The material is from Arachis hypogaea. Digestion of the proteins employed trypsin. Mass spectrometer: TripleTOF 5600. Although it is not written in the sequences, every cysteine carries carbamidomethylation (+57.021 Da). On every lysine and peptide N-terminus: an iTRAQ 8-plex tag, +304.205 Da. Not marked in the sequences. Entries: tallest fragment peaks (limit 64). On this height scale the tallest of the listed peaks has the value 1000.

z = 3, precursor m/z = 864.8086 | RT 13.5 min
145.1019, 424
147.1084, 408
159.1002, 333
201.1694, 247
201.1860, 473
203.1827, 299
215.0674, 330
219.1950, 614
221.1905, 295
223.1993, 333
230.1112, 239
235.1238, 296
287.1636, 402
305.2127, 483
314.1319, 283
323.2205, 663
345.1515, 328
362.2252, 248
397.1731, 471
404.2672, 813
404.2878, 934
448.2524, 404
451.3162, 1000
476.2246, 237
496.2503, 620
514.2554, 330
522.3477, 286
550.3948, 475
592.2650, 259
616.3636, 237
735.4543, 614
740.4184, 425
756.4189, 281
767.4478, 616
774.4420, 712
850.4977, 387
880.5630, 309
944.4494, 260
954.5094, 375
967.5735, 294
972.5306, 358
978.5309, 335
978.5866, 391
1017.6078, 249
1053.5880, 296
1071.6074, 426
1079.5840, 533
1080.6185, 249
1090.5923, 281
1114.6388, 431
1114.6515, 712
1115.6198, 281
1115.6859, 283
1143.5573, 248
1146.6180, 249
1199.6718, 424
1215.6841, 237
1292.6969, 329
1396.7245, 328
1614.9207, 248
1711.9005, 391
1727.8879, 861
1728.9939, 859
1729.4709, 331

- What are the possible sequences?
  * VPDSAPTVQTGGVTQDGQVK (prob. 99%)

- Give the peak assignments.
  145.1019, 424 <?>
147.1084, 408 <?>
159.1002, 333 <?>
201.1694, 247 <?>
201.1860, 473 <?>
203.1827, 299 <?>
215.0674, 330 <?>
219.1950, 614 <?>
221.1905, 295 <?>
223.1993, 333 <?>
230.1112, 239 <?>
235.1238, 296 <?>
287.1636, 402 <?>
305.2127, 483 <intact tag>
314.1319, 283 <?>
323.2205, 663 <?>
345.1515, 328 <?>
362.2252, 248 <?>
397.1731, 471 <?>
404.2672, 813 <?>
404.2878, 934 <b1>
448.2524, 404 <?>
451.3162, 1000 <y1>
476.2246, 237 <?>
496.2503, 620 <?>
514.2554, 330 <?>
522.3477, 286 <?>
550.3948, 475 <y2>
592.2650, 259 <?>
616.3636, 237 <b3>
735.4543, 614 <y4>
740.4184, 425 <?>
756.4189, 281 <b5-H2O>
767.4478, 616 <?>
774.4420, 712 <b5>
850.4977, 387 <y5>
880.5630, 309 <?>
944.4494, 260 <?>
954.5094, 375 <b7-H2O>
967.5735, 294 <?>
972.5306, 358 <b7>
978.5309, 335 <?>
978.5866, 391 <?>
1017.6078, 249 <?>
1053.5880, 296 <b8-H2O>
1071.6074, 426 <b8>
1079.5840, 533 <y7>
1080.6185, 249 <?>
1090.5923, 281 <?>
1114.6388, 431 <?>
1114.6515, 712 <?>
1115.6198, 281 <?>
1115.6859, 283 <?>
1143.5573, 248 <?>
1146.6180, 249 <?>
1199.6718, 424 <b9>
1215.6841, 237 <?>
1292.6969, 329 <y10>
1396.7245, 328 <b12-H2O>
1614.9207, 248 <?>
1711.9005, 391 <?>
1727.8879, 861 <?>
1728.9939, 859 <?>
1729.4709, 331 <?>

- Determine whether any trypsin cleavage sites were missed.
  Zero.

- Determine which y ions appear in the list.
  y1, y2, y4, y5, y7 and y10.